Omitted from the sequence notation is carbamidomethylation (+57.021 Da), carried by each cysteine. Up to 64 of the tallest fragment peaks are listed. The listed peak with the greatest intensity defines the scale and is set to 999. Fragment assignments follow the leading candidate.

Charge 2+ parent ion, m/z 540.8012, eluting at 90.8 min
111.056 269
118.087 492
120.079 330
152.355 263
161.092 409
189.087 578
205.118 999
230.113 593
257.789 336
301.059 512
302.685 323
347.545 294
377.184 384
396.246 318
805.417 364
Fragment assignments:
118.09,y1
120.08,imm. F
161.09,internal TS-CO
189.09,internal TS
205.12,y2
230.11,b2
377.18,b3
Suggested sequence: TQFITAITSV (0.90)
Modifications: none
Calculated monoisotopic mass: 1079.5863 Da
Share of listed intensity explained: 59%
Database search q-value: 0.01
Taxon: Physcomitrium patens

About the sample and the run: Organisms in this study: Physcomitrium patens and Arabidopsis thaliana. Peptides were generated by digestion with trypsin. Spectrometer: Q Exactive.